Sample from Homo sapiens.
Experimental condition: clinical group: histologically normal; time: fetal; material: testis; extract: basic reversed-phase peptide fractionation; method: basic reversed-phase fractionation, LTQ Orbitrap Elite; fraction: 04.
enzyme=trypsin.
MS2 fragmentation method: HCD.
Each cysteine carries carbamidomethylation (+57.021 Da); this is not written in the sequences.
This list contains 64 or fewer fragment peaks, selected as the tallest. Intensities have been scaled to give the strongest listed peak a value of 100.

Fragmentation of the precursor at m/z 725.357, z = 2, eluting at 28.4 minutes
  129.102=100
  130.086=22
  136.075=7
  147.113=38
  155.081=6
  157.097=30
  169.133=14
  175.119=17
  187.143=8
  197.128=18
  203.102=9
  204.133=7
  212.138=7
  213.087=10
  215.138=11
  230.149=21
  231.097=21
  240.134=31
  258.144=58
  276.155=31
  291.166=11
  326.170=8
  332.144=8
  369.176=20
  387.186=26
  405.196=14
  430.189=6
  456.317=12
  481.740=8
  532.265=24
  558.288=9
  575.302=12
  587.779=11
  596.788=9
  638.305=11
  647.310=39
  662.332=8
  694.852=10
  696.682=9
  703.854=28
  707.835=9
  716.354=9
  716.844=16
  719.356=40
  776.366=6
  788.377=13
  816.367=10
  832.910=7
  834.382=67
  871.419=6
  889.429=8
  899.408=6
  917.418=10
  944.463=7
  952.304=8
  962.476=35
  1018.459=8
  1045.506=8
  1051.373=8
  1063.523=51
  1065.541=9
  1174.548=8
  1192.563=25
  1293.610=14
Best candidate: [Carbamyl]-LTETKDGSGLEEK [99%]
Mods: carbamylation on the N-terminus; Molecular formula: C59H100N16O26; Calculated mass: 1448.6995 Da; Explained intensity: 76%; Backbone bonds with an ion: 11 of 12; Source protein: Nuclear autoantigenic sperm protein (NASP, P49321); Location: 401-413; Protein's organism: Homo sapiens; Residues whose order the peaks leave open: G9-L10
Peak labels: 147.113: y1 | 276.155: y2 | 405.196: y3 | 575.302: y5 | 662.332: y6 | 719.356: y7 | 834.382: y8 | 962.476: y9 | 481.740: y9(2+) | 1063.523: y10 | 532.265: y10(2+) | 1192.563: y11 | 596.788: y11(2+) | 1293.610: y12 | 647.310: y12(2+) | 157.097: b1 | 258.144: b2 | 387.186: b3 | 788.377: b7 | 1045.506: b10 | 1174.548: b11 | 587.779: b11(2+) | 130.086: y1-NH3 | 816.367: y8-H2O | 944.463: y9-H2O | 638.305: y12-H2O(2+) | 240.134: b2-H2O | 369.176: b3-H2O | 129.102: a1 | 230.149: a2 | 716.354: precursor-H2O(2+) | 716.844: precursor-NH3(2+) | 203.102: internal-TE-CO | 213.087: internal-TE-H2O | 231.097: internal-TE | 332.144: internal-TET